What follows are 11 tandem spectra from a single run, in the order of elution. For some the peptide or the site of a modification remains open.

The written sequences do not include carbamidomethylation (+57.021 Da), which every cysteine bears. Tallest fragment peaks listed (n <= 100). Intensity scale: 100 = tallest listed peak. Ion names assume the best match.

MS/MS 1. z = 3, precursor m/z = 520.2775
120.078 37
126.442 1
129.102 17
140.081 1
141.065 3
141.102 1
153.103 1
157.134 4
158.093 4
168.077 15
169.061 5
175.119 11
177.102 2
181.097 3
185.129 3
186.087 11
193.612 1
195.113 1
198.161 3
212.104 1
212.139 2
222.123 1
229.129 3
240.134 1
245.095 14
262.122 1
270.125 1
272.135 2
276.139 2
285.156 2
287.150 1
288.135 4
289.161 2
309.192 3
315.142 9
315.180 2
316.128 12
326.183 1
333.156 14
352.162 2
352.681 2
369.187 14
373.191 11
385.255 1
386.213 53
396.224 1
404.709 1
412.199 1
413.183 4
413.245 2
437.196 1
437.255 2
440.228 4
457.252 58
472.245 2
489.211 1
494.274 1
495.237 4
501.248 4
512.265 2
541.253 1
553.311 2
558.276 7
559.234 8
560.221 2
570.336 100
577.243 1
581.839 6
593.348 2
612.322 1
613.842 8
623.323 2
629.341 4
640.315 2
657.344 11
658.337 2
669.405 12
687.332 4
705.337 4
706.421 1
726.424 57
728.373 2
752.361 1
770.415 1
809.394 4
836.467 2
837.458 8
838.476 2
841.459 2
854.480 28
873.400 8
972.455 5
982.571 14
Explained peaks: 570.34 is y(5), 457.25 is y(4), 726.42 is y(7), 386.21 is y(3), 854.48 is y(8), 168.08 is b(2)-H2O, 245.10 is PM(+15.99) internal, 982.57 is y(9), 369.19 is y(3)-NH3, 333.16 is b(3), 669.41 is y(6), 316.13 is b(3)-NH3, 175.12 is y(1), 186.09 is b(2), 373.19 is PM(+15.99)K internal, 315.14 is b(3)-H2O, 873.40 is b(8)-NH3, 837.46 is y(8)-NH3, 613.84 is y(11)(2+), 559.23 is b(5)-H2O, 581.84 is y(11)-CH4SO(2+), 169.06 is b(2)-NH3, 972.46 is b(9)-NH3, 440.23 is y(4)-NH3, 501.25 is PM(+15.99)KQ internal, 687.33 is b(6)-H2O, 705.34 is b(6), 157.13 is IA-CO internal, 158.09 is a(2), 413.18 is b(4)-NH3, 185.13 is IA internal, 229.13 is y(4)(2+), 560.22 is b(5)-NH3, 272.14 is y(2)-NH3, 289.16 is y(2), 553.31 is y(5)-NH3, 285.16 is QGV internal, 276.14 is M(+15.99)K internal, 212.10 is PN internal, 577.24 is b(5), 193.61 is y(3)(2+), 396.22 is IAPN internal, 437.20 is b(8)-NH3(2+), 412.20 is b(4)-H2O
Likeliest peptide: QGFPM(+15.99)KQGVIAPNR
Reliability: very high
Molecular formula: C68H111N21O19S
Explained intensity: 77%
Order not fixed by the main ion series: Q1-G2, P4-M5

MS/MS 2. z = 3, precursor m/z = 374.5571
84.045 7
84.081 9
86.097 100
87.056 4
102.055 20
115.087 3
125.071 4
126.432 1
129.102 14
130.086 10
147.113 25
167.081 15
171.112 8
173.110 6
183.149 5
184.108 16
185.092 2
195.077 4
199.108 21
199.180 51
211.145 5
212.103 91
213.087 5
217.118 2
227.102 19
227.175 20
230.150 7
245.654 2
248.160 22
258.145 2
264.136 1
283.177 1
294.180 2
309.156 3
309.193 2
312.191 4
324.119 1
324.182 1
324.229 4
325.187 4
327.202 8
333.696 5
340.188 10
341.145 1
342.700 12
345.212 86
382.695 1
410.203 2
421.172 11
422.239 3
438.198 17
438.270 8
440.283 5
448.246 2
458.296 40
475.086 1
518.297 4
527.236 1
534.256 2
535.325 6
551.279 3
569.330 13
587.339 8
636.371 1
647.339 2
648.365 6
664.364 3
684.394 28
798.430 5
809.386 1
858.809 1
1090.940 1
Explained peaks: 86.10 is L/I immonium, 212.10 is PN internal, 345.21 is y(3), 199.18 is a(2), 458.30 is y(4), 684.39 is y(6), 147.11 is y(1), 248.16 is y(2), 199.11 is PT internal, 102.06 is E immonium, 227.18 is b(2), 227.10 is PE internal, 438.20 is PNPE internal, 184.11 is PN-CO internal, 129.10 is y(1)-H2O, 569.33 is y(5)-H2O, 342.70 is y(6)(2+), 340.19 is PEL internal, 130.09 is y(1)-NH3, 84.08 is K-NH3 immonium, 438.27 is b(4), 327.20 is y(3)-H2O, 587.34 is y(5), 171.11 is PT-CO internal, 230.15 is y(2)-H2O, 84.05 is E-H2O immonium, 535.33 is b(5), 173.11 is y(3)(2+), 183.15 is LP-CO internal, 333.70 is y(6)-H2O(2+), 798.43 is y(7), 211.15 is LP internal, 440.28 is y(4)-H2O, 325.19 is LPN internal, 324.23 is b(3), 518.30 is b(5)-NH3, 87.06 is N immonium, 312.19 is LPT internal, 664.36 is b(6), 551.28 is PNPEL internal, 309.16 is PNP internal, 422.24 is LPNP internal, 647.34 is b(6)-NH3, 294.18 is LPT-H2O internal, 448.25 is y(8)(2+), 341.15 is NPE internal, 636.37 is a(6)
Likeliest peptide: LLPNPELPTK
Reliability: very high
Molecular formula: C52H88N12O15
Explained intensity: 91%
Order not fixed by the main ion series: none

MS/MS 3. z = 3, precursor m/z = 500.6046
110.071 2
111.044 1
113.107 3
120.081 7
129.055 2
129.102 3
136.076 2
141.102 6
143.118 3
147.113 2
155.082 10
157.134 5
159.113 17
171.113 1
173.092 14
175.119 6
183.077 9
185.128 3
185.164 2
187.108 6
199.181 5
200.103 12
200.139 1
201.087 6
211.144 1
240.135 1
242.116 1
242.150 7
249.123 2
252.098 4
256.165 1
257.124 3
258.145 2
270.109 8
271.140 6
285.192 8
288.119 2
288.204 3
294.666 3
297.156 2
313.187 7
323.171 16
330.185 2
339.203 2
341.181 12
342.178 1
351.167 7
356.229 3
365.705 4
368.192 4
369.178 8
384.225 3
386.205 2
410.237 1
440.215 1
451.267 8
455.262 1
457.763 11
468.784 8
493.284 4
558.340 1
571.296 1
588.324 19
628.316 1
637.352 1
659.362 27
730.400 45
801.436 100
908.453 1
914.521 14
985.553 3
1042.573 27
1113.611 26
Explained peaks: 801.44 is y(7), 730.40 is y(6), 659.36 is y(5), 1042.57 is y(10), 1113.61 is y(11), 588.32 is y(4), 159.11 is SV-CO internal, 173.09 is a(2), 914.52 is y(8), 200.10 is AGA internal, 457.76 is y(8)(2+), 183.08 is b(2)-H2O, 369.18 is b(4)-H2O, 270.11 is b(3)-H2O, 451.27 is y(3), 313.19 is AGAI internal, 242.15 is GAI internal, 175.12 is y(1), 187.11 is SV internal, 201.09 is b(2), 157.13 is AI-CO internal, 493.28 is y(9)(2+), 365.71 is y(6)(2+), 185.13 is AI internal, 294.67 is y(4)(2+), 985.55 is y(9), 143.12 is VA-CO internal, 288.20 is y(2), 258.15 is ASV internal, 288.12 is b(3), 330.19 is y(5)(2+), 136.08 is Y immonium, 110.07 is H immonium, 440.22 is b(5)-H2O, 571.30 is y(4)-NH3, 256.17 is AIA internal, 171.11 is VA internal, 240.14 is ASV-H2O internal
Likeliest peptide: EASVAGAIAAAHYIR
Reliability: very high
Molecular formula: C66H106N20O20
Explained intensity: 76%
Order not fixed by the main ion series: E1-A2

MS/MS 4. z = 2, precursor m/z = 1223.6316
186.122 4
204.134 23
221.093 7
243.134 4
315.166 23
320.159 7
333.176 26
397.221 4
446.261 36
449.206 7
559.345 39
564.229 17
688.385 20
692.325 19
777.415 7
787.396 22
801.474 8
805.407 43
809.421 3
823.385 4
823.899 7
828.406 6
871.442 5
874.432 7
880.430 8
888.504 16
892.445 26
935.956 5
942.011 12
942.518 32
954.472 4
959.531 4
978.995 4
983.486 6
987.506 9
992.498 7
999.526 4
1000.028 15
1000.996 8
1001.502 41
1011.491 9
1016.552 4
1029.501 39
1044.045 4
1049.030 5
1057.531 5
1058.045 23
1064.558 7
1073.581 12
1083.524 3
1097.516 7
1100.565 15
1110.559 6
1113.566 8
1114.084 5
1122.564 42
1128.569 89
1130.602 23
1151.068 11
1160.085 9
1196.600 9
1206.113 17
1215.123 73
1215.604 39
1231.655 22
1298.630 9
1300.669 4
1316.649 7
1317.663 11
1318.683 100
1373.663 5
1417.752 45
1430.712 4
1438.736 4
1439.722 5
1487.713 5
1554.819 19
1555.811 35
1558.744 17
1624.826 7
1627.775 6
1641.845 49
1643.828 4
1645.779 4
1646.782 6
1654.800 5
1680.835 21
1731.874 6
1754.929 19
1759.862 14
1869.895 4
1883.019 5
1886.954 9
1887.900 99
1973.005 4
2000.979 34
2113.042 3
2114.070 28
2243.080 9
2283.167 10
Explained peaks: 1318.68 is y(14), 1887.90 is b(19), 1128.57 is b(10), 1215.12 is precursor-NH3(2+), 1641.85 is y(17), 1417.75 is y(15), 805.41 is b(7), 1001.50 is a(9), 559.35 is y(5), 1029.50 is b(9), 1215.60 is b(11), 446.26 is y(4), 1555.81 is y(16) iso1, 2000.98 is b(20), 942.52 is y(9)-NH3, 2114.07 is b(21), 892.45 is b(8), 333.18 is y(3), 315.17 is y(3)-H2O, 204.13 is y(2), 1130.60 is y(12), 787.40 is b(7)-H2O, 1231.66 is y(13), 688.39 is y(6), 692.33 is b(6), 1554.82 is y(16), 1754.93 is y(18), 564.23 is b(5), 1558.74 is b(16), 888.50 is y(8), 1100.57 is a(10), 1073.58 is y(11), 942.01 is y(19)(2+), 1317.66 is b(12) iso1, 2283.17 is y(23), 1298.63 is b(12)-H2O, 1011.49 is b(9)-H2O, 801.47 is y(7), 1113.57 is y(22)(2+), 1001.00 is b(20)(2+), 874.43 is b(8)-H2O, 320.16 is b(3), 1316.65 is b(12), 992.50 is b(20)-NH3(2+), 777.42 is a(7), 221.09 is b(2), 449.21 is b(4), 1624.83 is y(17)-NH3, 1110.56 is b(10)-H2O, 1627.78 is b(17)-H2O, 1646.78 is b(17) iso1, 1487.71 is b(15), 935.96 is b(19)-NH3(2+), 1883.02 is y(19), 1049.03 is b(21)-NH3(2+), 1373.66 is b(13), 1057.53 is b(21)(2+), 1973.01 is a(20), 1300.67 is y(14)-H2O, 243.13 is LE internal, 1645.78 is b(17), 999.53 is y(20)(2+), 1016.55 is y(10), 1869.90 is b(19)-H2O, 186.12 is y(2)-H2O, 959.53 is y(9), 823.39 is b(17)(2+)
Likeliest peptide: YGVEDKLSHVSTGGGASLELLEGK
Reliability: very high
Molecular formula: C106H172N28O38
Explained intensity: 82%
Order not fixed by the main ion series: G23-K24

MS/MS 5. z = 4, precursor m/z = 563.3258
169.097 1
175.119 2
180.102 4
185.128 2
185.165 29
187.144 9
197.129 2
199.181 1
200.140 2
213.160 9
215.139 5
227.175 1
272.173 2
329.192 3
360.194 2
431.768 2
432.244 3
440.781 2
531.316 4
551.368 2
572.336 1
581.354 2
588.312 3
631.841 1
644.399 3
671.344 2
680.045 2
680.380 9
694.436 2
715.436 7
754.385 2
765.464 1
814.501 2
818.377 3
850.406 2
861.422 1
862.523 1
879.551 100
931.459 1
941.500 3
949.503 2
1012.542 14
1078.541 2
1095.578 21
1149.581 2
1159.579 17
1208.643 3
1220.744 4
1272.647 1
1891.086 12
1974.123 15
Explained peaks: 879.55 is y(8), 185.17 is a(2), 1974.12 is y(18)-CH4SO, 1891.09 is y(17), 213.16 is b(2), 1220.74 is y(11), 329.19 is y(3), 680.05 is y(18)(3+), 360.19 is b(3), 694.44 is y(6)-NH3, 581.35 is y(5)-NH3, 175.12 is y(1), 431.77 is y(8)-NH3(2+), 185.13 is AL internal, 551.37 is PALLR internal, 169.10 is PA internal, 862.52 is y(8)-NH3, 227.18 is IL internal, 199.18 is IL-CO internal
Likeliest peptide: VIM(+15.99)ATNRLDILDPALLRPGR
Reliability: high
Molecular formula: C98H172N30O28S
Explained intensity: 58%
Order not fixed by the main ion series: V1-I2, A4-D9, I10-D12, P13-R17, P18-G19
Looks chimeric with: ELTIDNTSVAIVGVEK/3 at m/z 563.31, with 432.24 is y(4), 531.32 is y(5), 644.40 is y(6), 715.44 is y(7), 814.50 is y(8)

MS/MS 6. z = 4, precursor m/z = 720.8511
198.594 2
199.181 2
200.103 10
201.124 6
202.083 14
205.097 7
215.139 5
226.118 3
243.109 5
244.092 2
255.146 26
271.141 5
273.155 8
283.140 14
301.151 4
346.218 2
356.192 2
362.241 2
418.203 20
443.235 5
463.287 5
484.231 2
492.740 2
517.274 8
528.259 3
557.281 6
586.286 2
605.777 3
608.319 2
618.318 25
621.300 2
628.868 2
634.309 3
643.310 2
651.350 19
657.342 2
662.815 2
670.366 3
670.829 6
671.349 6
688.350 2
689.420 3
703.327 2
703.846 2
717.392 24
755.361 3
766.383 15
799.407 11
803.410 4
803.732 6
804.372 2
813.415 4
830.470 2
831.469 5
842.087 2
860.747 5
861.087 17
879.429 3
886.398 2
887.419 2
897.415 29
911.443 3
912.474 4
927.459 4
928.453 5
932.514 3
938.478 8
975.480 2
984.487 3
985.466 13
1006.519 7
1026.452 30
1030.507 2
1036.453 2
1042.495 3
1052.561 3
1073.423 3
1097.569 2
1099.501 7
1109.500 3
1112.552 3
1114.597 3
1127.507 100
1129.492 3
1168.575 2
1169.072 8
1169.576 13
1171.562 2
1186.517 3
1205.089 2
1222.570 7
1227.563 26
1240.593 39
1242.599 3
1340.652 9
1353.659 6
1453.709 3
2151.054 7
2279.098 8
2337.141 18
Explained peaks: 1127.51 is y(10), 1240.59 is y(11), 1026.45 is y(9), 897.42 is y(8), 651.35 is y(6), 2337.14 is y(22), 766.38 is y(7), 283.14 is b(4)-H2O, 202.08 is b(3), 1169.58 is y(22)(2+) iso1, 273.16 is a(4), 1169.07 is y(22)(2+), 1222.57 is y(11)-H2O, 1353.66 is y(12), 860.75 is y(25)(3+), 243.11 is NQ internal, 463.29 is y(4), 215.14 is LT internal, 301.15 is b(4), 803.41 is y(23)(3+), 634.31 is b(15)-H2O(2+), 1109.50 is y(10)-H2O, 755.36 is b(17)-H2O(2+), 356.19 is NQL internal, 643.31 is b(15)(2+), 362.24 is y(3), 244.09 is GDA internal
Likeliest peptide: GGSVGDAGGASDRVVNQLLTEMDGMTSKK
Reliability: very high
Molecular formula: C116H198N36O45S2
Explained intensity: 48%
Order not fixed by the main ion series: G1-S3, G5-D6, G8-V15, N16-Q17, G24-M25, S27-K29
Looks chimeric with: GFVTGTAFSSDGTTLVTVGADR/3 at m/z 720.36, with 205.10 is b(2), 418.20 is y(4), 517.27 is y(5), 618.32 is y(6), 717.39 is y(7), 830.47 is y(8)

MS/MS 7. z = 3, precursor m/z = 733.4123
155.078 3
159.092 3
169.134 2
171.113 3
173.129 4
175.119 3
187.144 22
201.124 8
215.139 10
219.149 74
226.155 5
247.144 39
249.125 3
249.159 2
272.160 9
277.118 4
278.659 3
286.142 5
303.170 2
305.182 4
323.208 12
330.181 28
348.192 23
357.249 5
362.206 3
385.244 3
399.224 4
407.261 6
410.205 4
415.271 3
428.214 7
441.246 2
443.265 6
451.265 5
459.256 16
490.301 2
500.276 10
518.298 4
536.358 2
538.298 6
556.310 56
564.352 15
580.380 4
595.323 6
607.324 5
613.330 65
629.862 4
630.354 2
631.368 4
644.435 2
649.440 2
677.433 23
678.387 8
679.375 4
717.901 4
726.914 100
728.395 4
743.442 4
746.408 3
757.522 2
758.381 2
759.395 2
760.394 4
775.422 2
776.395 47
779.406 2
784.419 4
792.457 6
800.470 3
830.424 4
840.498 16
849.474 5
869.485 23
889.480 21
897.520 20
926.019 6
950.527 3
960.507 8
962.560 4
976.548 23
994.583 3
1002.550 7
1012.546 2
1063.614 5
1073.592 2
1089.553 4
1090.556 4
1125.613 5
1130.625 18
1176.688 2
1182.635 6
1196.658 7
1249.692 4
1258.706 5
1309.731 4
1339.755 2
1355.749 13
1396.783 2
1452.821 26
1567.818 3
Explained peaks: 726.91 is y(15)(2+), 219.15 is a(2), 613.33 is y(7), 556.31 is y(6), 776.40 is y(8), 247.14 is b(2), 330.18 is b(3)-H2O, 1452.82 is y(15), 348.19 is b(3), 869.49 is y(18)(2+), 976.55 is y(20)(2+), 187.14 is TL-CO internal, 889.48 is y(9), 1130.63 is y(12), 459.26 is y(5), 564.35 is PPKGAL internal, 1355.75 is y(14), 323.21 is PPK internal, 215.14 is TL internal, 272.16 is TLG internal, 678.39 is y(14)(2+), 201.12 is VT internal, 1002.55 is y(10), 1196.66 is b(12), 538.30 is y(6)-H2O, 443.27 is b(4)-H2O, 926.02 is y(19)(2+), 595.32 is y(7)-H2O, 451.27 is PPKGA internal, 226.16 is PK internal, 286.14 is GID internal, 1258.71 is y(13), 1125.61 is b(11), 399.22 is LGID internal, 1309.73 is b(13), 305.18 is y(3), 580.38 is PKGALL internal, 410.21 is PPGTG internal, 717.90 is y(15)-H2O(2+), 728.40 is b(7)-H2O, 518.30 is b(5), 784.42 is y(16)(2+), 173.13 is VT-CO internal, 629.86 is y(13)(2+), 278.66 is y(6)(2+), 385.24 is TLGI internal, 362.21 is y(4), 746.41 is b(7), 171.11 is LG internal, 758.38 is y(8)-H2O, 775.42 is y(16)-H2O(2+), 1073.59 is y(11), 441.25 is y(5)-H2O, 490.30 is a(5)
Likeliest peptide: FVTLGIDPPKGALLYGPPGTGK
Reliability: very high
Molecular formula: C104H164N24O28
Explained intensity: 78%
Order not fixed by the main ion series: F1-V2, T20-K22

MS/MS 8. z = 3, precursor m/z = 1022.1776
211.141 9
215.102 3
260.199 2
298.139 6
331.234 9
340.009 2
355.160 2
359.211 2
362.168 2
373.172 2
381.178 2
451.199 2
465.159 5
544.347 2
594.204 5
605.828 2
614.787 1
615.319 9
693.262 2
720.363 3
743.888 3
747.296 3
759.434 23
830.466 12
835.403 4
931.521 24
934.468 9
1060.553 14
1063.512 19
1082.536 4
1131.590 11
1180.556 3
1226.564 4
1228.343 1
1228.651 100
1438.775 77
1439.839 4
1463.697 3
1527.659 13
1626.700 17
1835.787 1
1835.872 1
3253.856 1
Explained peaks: 1228.65 is y(12), 1438.78 is y(14), 931.52 is y(9), 759.43 is y(7), 1063.51 is b(9), 1060.55 is y(10), 1527.66 is b(13), 830.47 is y(8), 1131.59 is y(11), 331.23 is y(3), 934.47 is b(8), 298.14 is PAE internal, 465.16 is YADD internal, 835.40 is b(7), 1226.56 is b(10), 720.36 is b(6), 215.10 is VD internal, 605.83 is y(12)-H2O(2+), 260.20 is y(2), 359.21 is b(3), 544.35 is y(5), 362.17 is VDF internal, 373.17 is AETA internal
Likeliest peptide: MKVDFVDVEYADDVPLPAETASQNVALK
Reliability: very high
Molecular formula: C136H214N32O46S
Explained intensity: 82%
Order not fixed by the main ion series: M1-V3, D4-V6, A11-D13, P15-L16, S22-Q23, N24-V25, L27-K28

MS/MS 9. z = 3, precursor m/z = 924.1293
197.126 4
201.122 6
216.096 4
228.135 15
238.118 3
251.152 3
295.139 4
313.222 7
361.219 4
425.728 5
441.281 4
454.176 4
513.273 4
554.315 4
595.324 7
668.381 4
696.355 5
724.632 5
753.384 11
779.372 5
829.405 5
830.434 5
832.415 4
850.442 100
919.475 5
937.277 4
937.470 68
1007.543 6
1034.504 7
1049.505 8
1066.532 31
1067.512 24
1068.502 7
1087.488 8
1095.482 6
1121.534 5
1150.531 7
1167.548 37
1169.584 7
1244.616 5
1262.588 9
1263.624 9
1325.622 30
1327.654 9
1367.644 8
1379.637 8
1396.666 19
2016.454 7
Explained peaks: 850.44 is y(8), 937.47 is y(9), 1167.55 is y(11), 1066.53 is y(10), 1325.62 is y(13), 1396.67 is y(14), 228.14 is b(3), 753.38 is y(7), 1263.62 is y(26)-NH3(2+), 1379.64 is y(14)-NH3, 1049.51 is y(10)-NH3, 1150.53 is y(11)-NH3, 1034.50 is b(11), 595.32 is y(5), 201.12 is TV internal, 425.73 is y(8)(2+), 919.48 is y(9)-H2O, 696.36 is y(6), 832.42 is y(8)-H2O, 216.10 is GAS internal, 361.22 is y(3)
Likeliest peptide: GLGLGASTVM(+15.99)MGGLLAGTTESPGTSFVSR
Reliability: low
Close rivals: GLGLGASTVMM(+15.99)GGLLAGTTESPGTSFVSR (very low)
Too few site-determining ions to place the modification firmly.

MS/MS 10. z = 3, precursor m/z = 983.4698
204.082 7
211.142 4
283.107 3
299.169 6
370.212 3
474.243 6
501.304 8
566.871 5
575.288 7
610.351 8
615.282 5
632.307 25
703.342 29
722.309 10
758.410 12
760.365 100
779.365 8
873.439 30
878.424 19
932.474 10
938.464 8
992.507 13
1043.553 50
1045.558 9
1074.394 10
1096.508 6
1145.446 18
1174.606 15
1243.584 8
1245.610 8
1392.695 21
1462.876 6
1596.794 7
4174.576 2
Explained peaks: 760.37 is y(8), 1043.55 is y(11), 873.44 is y(9), 703.34 is y(7), 632.31 is y(6), 1392.70 is y(14), 1145.45 is b(10), 1174.61 is y(12), 1074.39 is b(9), 722.31 is b(13)(2+), 1245.61 is y(13), 575.29 is y(5), 299.17 is AIN internal, 474.24 is y(4), 615.28 is y(6)-NH3
Likeliest peptide: YSHDNDNEVAINAIFAMGLLGAGTNNAR
Reliability: high
Molecular formula: C125H194N38O43S
Explained intensity: 70%
Order not fixed by the main ion series: Y1-V9, I11-A13, G18-L19, N25-R28

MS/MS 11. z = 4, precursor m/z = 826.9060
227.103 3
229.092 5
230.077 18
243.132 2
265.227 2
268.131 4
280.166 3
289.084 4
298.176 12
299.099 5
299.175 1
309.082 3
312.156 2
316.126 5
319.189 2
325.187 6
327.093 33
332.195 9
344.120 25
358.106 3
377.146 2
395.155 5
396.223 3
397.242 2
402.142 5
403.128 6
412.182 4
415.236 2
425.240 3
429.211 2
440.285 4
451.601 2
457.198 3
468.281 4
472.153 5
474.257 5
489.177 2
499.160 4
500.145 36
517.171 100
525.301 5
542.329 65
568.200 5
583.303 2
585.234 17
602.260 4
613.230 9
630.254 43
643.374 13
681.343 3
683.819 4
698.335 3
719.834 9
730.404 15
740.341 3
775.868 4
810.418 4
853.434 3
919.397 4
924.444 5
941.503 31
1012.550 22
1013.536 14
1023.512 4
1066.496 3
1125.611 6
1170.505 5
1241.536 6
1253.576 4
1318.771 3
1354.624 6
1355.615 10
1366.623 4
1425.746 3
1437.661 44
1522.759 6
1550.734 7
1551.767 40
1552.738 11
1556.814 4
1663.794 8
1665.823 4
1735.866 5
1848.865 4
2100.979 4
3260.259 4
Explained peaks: 517.17 is b(4), 542.33 is y(5), 630.25 is b(5), 500.15 is b(4)-NH3, 941.50 is y(9), 344.12 is DNN internal, 1012.55 is y(10), 230.08 is DN internal, 730.40 is y(7), 643.37 is y(6), 298.18 is PVT internal, 332.20 is y(3), 613.23 is b(5)-NH3, 1125.61 is y(11), 325.19 is NIP internal, 403.13 is b(3), 229.09 is NN internal, 525.30 is y(5)-NH3, 602.26 is a(5), 289.08 is b(2), 499.16 is b(4)-H2O, 468.28 is PVTGL internal, 396.22 is IANP internal, 280.17 is PVT-H2O internal, 489.18 is a(4), 583.30 is PVTGLD internal
Likeliest peptide: (+42.01)-MDNNIPVTGLDDLTAHMDALIANPSTPLNAK
Reliability: high
Molecular formula: C141H230N38O49S2
Explained intensity: 54%
Order not fixed by the main ion series: M1-D2, P6-L20, N23-P24, P27-L28, N29-K31

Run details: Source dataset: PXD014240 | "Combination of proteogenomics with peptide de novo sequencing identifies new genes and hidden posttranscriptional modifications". The biological material was derived from Sordaria macrospora. Conditions of this sample: strain: R19027 (wild type); genotype: wild type; genome: PRJNA391581; material: mycelium; time: 7 days; medium: BMM liquid medium; method: trypsin digestion, pH 8. The proteins were cleaved with trypsin.